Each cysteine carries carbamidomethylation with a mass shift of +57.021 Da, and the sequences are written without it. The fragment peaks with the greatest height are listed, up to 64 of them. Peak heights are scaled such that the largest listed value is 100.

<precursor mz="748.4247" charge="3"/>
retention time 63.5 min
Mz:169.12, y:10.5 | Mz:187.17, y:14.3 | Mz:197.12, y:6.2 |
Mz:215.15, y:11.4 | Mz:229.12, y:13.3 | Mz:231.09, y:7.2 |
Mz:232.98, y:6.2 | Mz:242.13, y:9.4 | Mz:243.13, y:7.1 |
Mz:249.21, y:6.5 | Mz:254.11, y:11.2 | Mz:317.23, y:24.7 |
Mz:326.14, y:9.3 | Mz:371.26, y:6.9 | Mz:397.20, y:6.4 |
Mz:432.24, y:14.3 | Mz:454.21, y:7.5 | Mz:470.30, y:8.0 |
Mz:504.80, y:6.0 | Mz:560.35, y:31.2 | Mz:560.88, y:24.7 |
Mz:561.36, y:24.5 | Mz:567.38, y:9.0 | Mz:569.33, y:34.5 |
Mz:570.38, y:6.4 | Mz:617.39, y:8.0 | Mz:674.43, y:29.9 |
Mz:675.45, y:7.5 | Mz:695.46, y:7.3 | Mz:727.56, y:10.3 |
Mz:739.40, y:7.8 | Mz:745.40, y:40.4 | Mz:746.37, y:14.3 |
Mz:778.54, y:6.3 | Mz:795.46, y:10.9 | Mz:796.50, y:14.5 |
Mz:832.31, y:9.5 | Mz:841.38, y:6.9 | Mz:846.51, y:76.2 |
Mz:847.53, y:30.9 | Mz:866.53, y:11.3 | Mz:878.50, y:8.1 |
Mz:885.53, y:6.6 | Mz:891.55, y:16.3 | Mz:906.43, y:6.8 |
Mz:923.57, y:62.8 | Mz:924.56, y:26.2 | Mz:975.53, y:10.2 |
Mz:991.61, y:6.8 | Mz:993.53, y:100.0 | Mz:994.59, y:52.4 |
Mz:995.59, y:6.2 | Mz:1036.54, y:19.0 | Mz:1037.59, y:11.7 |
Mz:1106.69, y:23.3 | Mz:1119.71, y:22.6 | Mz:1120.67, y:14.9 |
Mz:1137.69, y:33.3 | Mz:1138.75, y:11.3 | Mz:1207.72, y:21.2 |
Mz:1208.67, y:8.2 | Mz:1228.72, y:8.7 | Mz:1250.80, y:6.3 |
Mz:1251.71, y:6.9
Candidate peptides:
1. LDIKPVEAGITLFTALEDGLK, 99%
Monoisotopic mass: 2242.2461 Da | Mass error: +2.8 ppm | Explained intensity: 73% | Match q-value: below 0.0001 | Protein match: Large ribosomal subunit protein uL10 (rpl10, A9A578) | Residues: 179-199 | Measured neutral mass: 2242.252 Da
Fragment assignments:
Mz:169.12, y:10.5, id:? | Mz:187.17, y:14.3, id:? | Mz:197.12, y:6.2, id:? |
Mz:215.15, y:11.4, id:? | Mz:229.12, y:13.3, id:b2 | Mz:231.09, y:7.2, id:? |
Mz:232.98, y:6.2, id:? | Mz:242.13, y:9.4, id:y2-H2O | Mz:243.13, y:7.1, id:? |
Mz:249.21, y:6.5, id:? | Mz:254.11, y:11.2, id:? | Mz:317.23, y:24.7, id:y3 |
Mz:326.14, y:9.3, id:? | Mz:371.26, y:6.9, id:? | Mz:397.20, y:6.4, id:? |
Mz:432.24, y:14.3, id:y4 | Mz:454.21, y:7.5, id:? | Mz:470.30, y:8.0, id:b4 |
Mz:504.80, y:6.0, id:? | Mz:560.35, y:31.2, id:b11-H2O++ | Mz:560.88, y:24.7, id:? |
Mz:561.36, y:24.5, id:? | Mz:567.38, y:9.0, id:b5 | Mz:569.33, y:34.5, id:b11++ |
Mz:570.38, y:6.4, id:? | Mz:617.39, y:8.0, id:? | Mz:674.43, y:29.9, id:y6 |
Mz:675.45, y:7.5, id:y6 iso1 | Mz:695.46, y:7.3, id:? | Mz:727.56, y:10.3, id:? |
Mz:739.40, y:7.8, id:? | Mz:745.40, y:40.4, id:y7 | Mz:746.37, y:14.3, id:y7 iso1 |
Mz:778.54, y:6.3, id:b7-NH3 | Mz:795.46, y:10.9, id:b7 | Mz:796.50, y:14.5, id:? |
Mz:832.31, y:9.5, id:? | Mz:841.38, y:6.9, id:? | Mz:846.51, y:76.2, id:y8 |
Mz:847.53, y:30.9, id:y8 iso1 | Mz:866.53, y:11.3, id:b8 | Mz:878.50, y:8.1, id:y17-H2O++ |
Mz:885.53, y:6.6, id:? | Mz:891.55, y:16.3, id:? | Mz:906.43, y:6.8, id:? |
Mz:923.57, y:62.8, id:b9 | Mz:924.56, y:26.2, id:b9 iso1 | Mz:975.53, y:10.2, id:y9-H2O |
Mz:991.61, y:6.8, id:? | Mz:993.53, y:100.0, id:y9 | Mz:994.59, y:52.4, id:y9 iso1 |
Mz:995.59, y:6.2, id:? | Mz:1036.54, y:19.0, id:b10 | Mz:1037.59, y:11.7, id:b10 iso1 |
Mz:1106.69, y:23.3, id:y10 | Mz:1119.71, y:22.6, id:b11-H2O | Mz:1120.67, y:14.9, id:b11-H2O iso1 |
Mz:1137.69, y:33.3, id:b11 | Mz:1138.75, y:11.3, id:b11 iso1 | Mz:1207.72, y:21.2, id:y11 |
Mz:1208.67, y:8.2, id:y11 iso1 | Mz:1228.72, y:8.7, id:? | Mz:1250.80, y:6.3, id:b12 |
Mz:1251.71, y:6.9, id:?

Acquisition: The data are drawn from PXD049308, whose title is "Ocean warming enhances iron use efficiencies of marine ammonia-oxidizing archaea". Sample organism: Nitrosopumilus maritimus SCM1. Sample details: strain: SCM1; material: whole cells; medium: trace metal clean medium with 1 mM ammonia. Digestion was done with trypsin. Mass spectrometer: Orbitrap Fusion. MS2 resolution: low (0.5 m/z tolerance).